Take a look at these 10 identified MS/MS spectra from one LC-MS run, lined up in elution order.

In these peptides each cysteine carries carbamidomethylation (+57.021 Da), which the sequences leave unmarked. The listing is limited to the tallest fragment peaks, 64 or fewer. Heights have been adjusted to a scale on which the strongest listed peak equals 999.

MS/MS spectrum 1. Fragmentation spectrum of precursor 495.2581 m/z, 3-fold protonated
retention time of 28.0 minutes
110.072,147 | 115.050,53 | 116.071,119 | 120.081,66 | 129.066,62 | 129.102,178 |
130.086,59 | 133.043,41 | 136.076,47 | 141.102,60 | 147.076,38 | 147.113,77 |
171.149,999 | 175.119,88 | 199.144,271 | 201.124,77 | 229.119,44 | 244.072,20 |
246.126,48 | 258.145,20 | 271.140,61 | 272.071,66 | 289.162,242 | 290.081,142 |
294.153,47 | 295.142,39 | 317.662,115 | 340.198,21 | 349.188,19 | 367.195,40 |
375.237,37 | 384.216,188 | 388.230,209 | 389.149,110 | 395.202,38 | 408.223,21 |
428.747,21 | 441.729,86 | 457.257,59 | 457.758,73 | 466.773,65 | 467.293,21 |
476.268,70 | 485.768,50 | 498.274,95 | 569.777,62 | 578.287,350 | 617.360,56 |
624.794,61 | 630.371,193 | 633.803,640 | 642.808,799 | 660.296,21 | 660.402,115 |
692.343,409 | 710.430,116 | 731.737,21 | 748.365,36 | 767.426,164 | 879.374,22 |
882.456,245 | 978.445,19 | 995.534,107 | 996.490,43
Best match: VVECIDHK[GG]VGGR with an M+1 precursor
Confidence in the match: 90%
Chemical formula: C61H103N21O20S
What each peak is:
171.149	a(2)
642.808	y(10)^2+
633.803	y(10)-18^2+
692.343	y(11)^2+
578.287	y(9)^2+
199.144	b(2)
882.456	y(7)
289.162	y(3)
388.230	y(4)
630.371	y(5)
384.216	y(6)^2+
767.426	y(6)
110.072	immonium H
290.081	internal EC
389.149	internal VEC
995.534	y(8)
498.274	y(8)^2+
175.119	y(1)
441.729	y(7)^2+
201.124	internal VE-28
272.071	internal EC-18
569.777	y(9)-17^2+
115.050	internal GG
229.119	internal VE
133.043	immonium C(cam)

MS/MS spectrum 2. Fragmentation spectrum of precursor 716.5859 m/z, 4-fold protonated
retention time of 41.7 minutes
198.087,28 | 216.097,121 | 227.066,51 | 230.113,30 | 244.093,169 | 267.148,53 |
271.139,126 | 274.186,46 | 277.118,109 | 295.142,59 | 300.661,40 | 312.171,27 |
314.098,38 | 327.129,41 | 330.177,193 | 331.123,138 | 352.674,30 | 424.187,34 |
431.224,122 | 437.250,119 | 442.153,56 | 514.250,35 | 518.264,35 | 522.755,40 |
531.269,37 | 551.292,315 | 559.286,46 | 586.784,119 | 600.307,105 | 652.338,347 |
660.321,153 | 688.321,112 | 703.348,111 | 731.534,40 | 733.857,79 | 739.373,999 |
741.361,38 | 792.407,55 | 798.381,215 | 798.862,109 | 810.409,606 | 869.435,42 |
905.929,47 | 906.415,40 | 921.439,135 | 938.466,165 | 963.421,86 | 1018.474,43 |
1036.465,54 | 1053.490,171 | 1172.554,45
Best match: SK[GG]TQENK[GG]QFFESQDQASTNYVR
Confidence in the match: 90%
Chemical formula: C120H183N37O45
Species: Mus musculus
What each peak is:
739.373	y(6)
810.409	y(7)
652.338	y(5)
551.292	y(4)
798.381	b(11)^2+
330.177	b(2)
1053.490	y(9)
244.093	internal EN
938.466	y(8)
660.321	b(9)^2+
331.123	internal SQD
921.439	y(8)-17
271.139	b(4)-18^2+
431.224	b(3)
216.097	internal SQ
437.250	y(3)
586.784	b(8)^2+
688.321	b(5)
277.118	internal FE
963.421	b(14)^2+
733.857	b(10)^2+
295.142	internal FF
792.407	y(7)-18
1036.465	y(9)-17
267.148	internal FF-28
905.929	b(13)^2+
274.186	y(2)
559.286	b(4)
1172.554	b(8)
1018.474	b(15)-18^2+
522.755	b(7)^2+
514.250	b(7)-17^2+
424.187	internal FFE
230.113	internal TQ
198.087	internal SQ-18
312.171	b(2)-18

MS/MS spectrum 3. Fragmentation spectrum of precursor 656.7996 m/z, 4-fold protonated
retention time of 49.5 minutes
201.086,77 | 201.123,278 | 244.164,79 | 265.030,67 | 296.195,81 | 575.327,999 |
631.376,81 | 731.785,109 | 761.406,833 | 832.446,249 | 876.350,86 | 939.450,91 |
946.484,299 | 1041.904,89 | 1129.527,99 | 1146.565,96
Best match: LSLTAGHSGN[Deamidated]YSCEAENAWGTK[GG]R
Confidence in the match: 90%
Chemical formula: C109H166N34O40S
Species: Mus musculus
What each peak is:
575.327	y(4)
761.406	y(5)
946.484	y(7)
201.123	b(2)
832.446	y(6)
1129.527	y(9)-17
1146.565	y(9)
939.450	b(10)
296.195	b(3)-18
201.086	internal EA

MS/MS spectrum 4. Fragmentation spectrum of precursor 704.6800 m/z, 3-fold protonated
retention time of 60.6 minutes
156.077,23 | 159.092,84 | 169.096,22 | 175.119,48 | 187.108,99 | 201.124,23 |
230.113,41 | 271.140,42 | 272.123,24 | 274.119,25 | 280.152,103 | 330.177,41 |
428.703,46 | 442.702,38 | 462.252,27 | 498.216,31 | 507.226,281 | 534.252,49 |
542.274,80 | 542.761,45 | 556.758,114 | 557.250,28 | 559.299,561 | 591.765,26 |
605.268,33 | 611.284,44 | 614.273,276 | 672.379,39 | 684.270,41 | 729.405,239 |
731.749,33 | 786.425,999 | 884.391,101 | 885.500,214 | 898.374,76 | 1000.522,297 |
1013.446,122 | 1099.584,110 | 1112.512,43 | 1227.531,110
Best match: SK[GG]GSHSWEVDVGGLPTWR
Confidence in the match: 99%
Chemical formula: C93H138N28O29
Species: Mus musculus
What each peak is:
786.425	y(7)
559.299	y(4)
1000.522	y(9)
507.226	b(8)^2+
614.273	b(10)^2+
729.405	y(6)
885.500	y(8)
1013.446	b(8)
556.758	b(9)^2+
1099.584	y(10)
1227.531	b(10)
280.152	y(4)^2+
884.391	b(7)
159.092	immonium W
542.274	y(4)-17
175.119	y(1)
611.284	b(5)
1112.512	b(9)
330.177	b(2)
672.379	y(5)
442.702	b(7)^2+
605.268	b(10)-18^2+
498.216	b(8)-18^2+
462.252	y(3)
274.119	internal SW
272.123	internal DVG

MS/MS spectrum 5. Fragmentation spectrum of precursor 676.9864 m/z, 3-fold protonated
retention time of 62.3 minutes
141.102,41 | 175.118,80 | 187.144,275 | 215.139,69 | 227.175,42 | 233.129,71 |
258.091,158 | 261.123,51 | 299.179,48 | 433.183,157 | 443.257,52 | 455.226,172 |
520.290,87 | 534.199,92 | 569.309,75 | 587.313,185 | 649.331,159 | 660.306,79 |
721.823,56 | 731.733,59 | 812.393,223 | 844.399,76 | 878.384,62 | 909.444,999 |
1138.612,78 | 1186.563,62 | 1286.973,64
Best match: SGK[GG]SLPCFEPYEFTPR
Confidence in the match: 90%
Chemical formula: C91H133N23O28S
Species: Mus musculus
What each peak is:
909.444	y(7)
812.393	y(6)
587.313	b(5)
455.226	y(7)^2+
649.331	y(5)
258.091	internal PC
534.199	internal PCFE
520.290	y(4)
175.118	y(1)
844.399	b(7)
569.309	b(5)-18
233.129	internal PY-28
721.823	y(11)^2+
443.257	internal K[GG]SL
261.123	internal PY

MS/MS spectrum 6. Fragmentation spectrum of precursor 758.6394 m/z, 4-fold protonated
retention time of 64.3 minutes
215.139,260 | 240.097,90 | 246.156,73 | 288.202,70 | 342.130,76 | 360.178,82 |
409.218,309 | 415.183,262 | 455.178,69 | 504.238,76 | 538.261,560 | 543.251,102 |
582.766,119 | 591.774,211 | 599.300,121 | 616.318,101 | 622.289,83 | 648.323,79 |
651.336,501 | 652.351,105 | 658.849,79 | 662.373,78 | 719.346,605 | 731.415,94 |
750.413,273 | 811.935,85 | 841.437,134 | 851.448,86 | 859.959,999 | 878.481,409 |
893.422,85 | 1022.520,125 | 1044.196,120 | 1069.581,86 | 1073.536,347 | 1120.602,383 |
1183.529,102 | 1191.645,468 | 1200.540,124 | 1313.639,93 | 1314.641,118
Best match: ASQQQKPEDSTIPSTELAK[GG]QVIEYAR
Confidence in the match: 90%
Chemical formula: C129H211N37O47
Species: Mus musculus
What each peak is:
859.959	y(14)^2+
538.261	y(4)
651.336	y(5)
1191.645	y(9)
878.481	y(7)
1120.602	y(8)
409.218	y(3)
750.413	y(6)
415.183	internal PSTE
215.139	internal TI
591.774	b(11)-18^2+
1200.540	b(11)
599.300	internal PSTELA
1314.641	b(12) 13C
543.251	b(5)
1183.529	b(11)-17
1313.639	b(12)
851.448	y(14)-17^2+
648.323	b(12)-18^2+
342.130	internal PED
246.156	y(2)

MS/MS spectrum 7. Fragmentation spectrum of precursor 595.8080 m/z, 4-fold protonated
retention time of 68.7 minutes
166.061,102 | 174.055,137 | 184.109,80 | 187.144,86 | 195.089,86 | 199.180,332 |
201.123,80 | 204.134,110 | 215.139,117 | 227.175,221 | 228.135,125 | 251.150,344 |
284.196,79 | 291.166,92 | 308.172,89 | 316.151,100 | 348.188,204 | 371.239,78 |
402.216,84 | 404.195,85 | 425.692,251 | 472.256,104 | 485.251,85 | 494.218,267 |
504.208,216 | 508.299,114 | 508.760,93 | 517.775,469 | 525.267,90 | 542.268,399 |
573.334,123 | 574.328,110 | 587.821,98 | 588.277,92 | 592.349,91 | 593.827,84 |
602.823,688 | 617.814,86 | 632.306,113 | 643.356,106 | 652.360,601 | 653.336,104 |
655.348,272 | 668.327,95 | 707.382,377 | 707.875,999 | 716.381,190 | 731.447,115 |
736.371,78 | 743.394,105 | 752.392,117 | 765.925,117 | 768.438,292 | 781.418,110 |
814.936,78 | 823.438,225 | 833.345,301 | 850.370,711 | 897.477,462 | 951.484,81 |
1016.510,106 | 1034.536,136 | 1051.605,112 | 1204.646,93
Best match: W[Dioxidation]KGPSFDVQVGLHELLGHGSGK
Confidence in the match: 85%
Chemical formula: C107H162N30O32
What each peak is:
707.875	y(14)-17^2+
850.370	b(7)
602.823	y(12)^2+
652.360	y(13)^2+
517.775	y(10)^2+
897.477	y(9)
542.268	y(6)
707.382	y(14)-18^2+
251.150	internal LH
199.180	internal LL-28
833.345	b(7)-17
768.438	y(8)
655.348	y(7)
425.692	b(7)^2+
823.438	y(16)^2+
227.175	internal LL
348.188	y(4)
716.381	y(14)^2+
1034.536	y(10)
228.135	internal VQ
765.925	y(15)^2+
204.134	y(2)
1016.510	y(10)-18
643.356	y(13)-18^2+
1204.646	y(12)
508.760	y(10)-18^2+
291.166	y(3)
588.277	b(5)
308.172	internal GLH
195.089	internal GH
404.195	b(3)
485.251	y(5)
402.216	y(12)^3+
593.827	y(12)-18^2+
284.196	internal LLG
814.936	y(16)-17^2+

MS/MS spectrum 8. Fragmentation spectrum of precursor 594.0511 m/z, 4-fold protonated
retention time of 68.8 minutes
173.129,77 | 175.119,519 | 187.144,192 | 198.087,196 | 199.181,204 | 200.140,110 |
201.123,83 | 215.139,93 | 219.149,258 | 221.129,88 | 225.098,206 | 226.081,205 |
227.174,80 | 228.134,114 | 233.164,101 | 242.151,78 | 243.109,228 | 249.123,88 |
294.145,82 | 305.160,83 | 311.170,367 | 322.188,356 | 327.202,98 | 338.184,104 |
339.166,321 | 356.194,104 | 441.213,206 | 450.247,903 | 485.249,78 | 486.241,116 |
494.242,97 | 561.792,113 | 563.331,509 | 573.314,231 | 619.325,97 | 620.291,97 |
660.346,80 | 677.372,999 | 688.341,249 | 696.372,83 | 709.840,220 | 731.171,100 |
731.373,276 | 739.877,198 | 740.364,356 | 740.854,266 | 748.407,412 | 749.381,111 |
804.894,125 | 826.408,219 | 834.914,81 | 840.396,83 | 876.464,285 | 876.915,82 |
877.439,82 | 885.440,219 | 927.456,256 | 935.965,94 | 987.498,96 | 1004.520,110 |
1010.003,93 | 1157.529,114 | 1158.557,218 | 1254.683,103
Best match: QNLFTTW[Trp->Kynurenin]SHHLQQANIQFR
Confidence in the match: 90%
Chemical formula: C106H157N33O30
Species: Mus musculus
What each peak is:
677.372	y(5)
450.247	y(3)
175.119	y(1)
563.331	y(4)
748.407	y(6)
740.364	b(12)-18^2+
322.188	y(2)
339.166	b(3)-17
876.464	y(7)
731.373	y(6)-17
740.854	b(12)-17^2+
927.456	y(15)-17^2+
688.341	b(6)-17
243.109	b(2)
885.440	y(14)^2+
826.408	y(13)-17^2+
225.098	b(2)-18
226.081	b(2)-17
739.877	y(12)^2+
804.894	b(13)-17^2+
486.241	b(4)-17
228.134	internal NL
1004.520	y(8)
200.140	internal NL-28
338.184	b(3)-18
356.194	b(3)
1254.683	y(10)
620.291	b(10)-17^2+
619.325	y(10)-17^2+
987.498	y(8)-17
935.965	y(15)^2+
249.123	internal FT
221.129	internal FT-28
696.372	y(11)^2+
840.396	b(14)-17^2+
305.160	y(2)-17
876.915	y(14)-17^2+
834.914	y(13)^2+
660.346	y(5)-17
485.249	b(4)-18
242.151	internal LQ

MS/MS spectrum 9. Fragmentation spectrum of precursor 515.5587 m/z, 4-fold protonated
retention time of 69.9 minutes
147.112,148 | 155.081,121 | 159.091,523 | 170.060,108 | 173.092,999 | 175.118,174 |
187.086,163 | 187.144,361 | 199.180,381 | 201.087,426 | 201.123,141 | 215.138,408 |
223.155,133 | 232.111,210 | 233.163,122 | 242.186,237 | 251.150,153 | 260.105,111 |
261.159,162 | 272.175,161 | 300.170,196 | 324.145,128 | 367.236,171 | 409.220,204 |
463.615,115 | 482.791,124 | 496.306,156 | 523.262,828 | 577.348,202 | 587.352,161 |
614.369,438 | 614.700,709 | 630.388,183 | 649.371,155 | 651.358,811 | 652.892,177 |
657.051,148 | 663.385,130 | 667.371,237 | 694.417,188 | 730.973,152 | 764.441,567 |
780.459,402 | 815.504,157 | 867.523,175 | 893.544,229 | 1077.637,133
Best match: AEQLTKHLFLLLKNYAR with an M+1 precursor
Confidence in the match: 90%
Could also be: LWCVLKPGVLLIYKTQK 10%
More than one sequence is compatible with the scan.
Chemical formula: C96H156N26O24
Species: Mus musculus
What each peak is (top candidate):
173.092	a(2)
523.262	y(4)
651.358	y(5)
764.441	y(6)
201.087	b(2)
409.220	y(3)
694.417	y(11)^2+
175.118	y(1)

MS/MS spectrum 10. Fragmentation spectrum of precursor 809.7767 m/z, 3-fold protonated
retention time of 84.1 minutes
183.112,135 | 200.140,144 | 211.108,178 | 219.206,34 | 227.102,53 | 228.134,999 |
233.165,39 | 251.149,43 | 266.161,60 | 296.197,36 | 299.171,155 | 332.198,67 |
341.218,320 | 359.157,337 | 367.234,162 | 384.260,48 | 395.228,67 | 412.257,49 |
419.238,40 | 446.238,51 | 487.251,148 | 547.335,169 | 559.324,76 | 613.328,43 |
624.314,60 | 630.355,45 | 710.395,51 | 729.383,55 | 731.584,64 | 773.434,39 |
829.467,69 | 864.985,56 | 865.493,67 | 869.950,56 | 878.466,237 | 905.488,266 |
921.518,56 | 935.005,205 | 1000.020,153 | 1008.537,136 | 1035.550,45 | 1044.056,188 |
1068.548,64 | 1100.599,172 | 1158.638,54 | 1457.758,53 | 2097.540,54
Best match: LNLAFIANLFNKYPALHKPEN
Confidence in the match: 99%
Chemical formula: C115H175N29O29
Species: Mus musculus
What each peak is:
228.134	b(2)
359.157	y(3)
341.218	b(3)
905.488	y(8)
878.466	y(15)^2+
935.005	y(16)^2+
1044.056	y(18)^2+
211.108	b(2)-17
1100.599	y(19)^2+
547.335	internal PALHK
299.171	internal NLA
1000.020	y(17)-17^2+
487.251	y(4)
200.140	a(2)
1008.537	y(17)^2+
559.324	b(5)
395.228	b(4)-17
332.198	internal LAF
1068.548	y(9)
266.161	internal HK
624.314	y(5)
869.950	y(15)-17^2+
729.383	y(12)^2+
227.102	internal PE
1457.758	y(12)
446.238	internal NLAF
412.257	b(4)
384.260	a(4)
1035.550	y(18)-17^2+
251.149	internal LH
419.238	internal PALH

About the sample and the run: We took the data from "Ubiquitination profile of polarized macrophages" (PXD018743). Taxonomy: Mus musculus. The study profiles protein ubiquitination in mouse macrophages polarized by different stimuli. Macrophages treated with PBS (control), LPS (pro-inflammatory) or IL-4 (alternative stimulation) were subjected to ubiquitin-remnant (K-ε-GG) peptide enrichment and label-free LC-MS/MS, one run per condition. Recorded for this sample: material: macrophages; treatment: interleukin-4; extract: K-ε-GG ubiquitin remnant peptide enrichment. Digestion was done with trypsin. Which instrument and fragmentation? Q Exactive and HCD.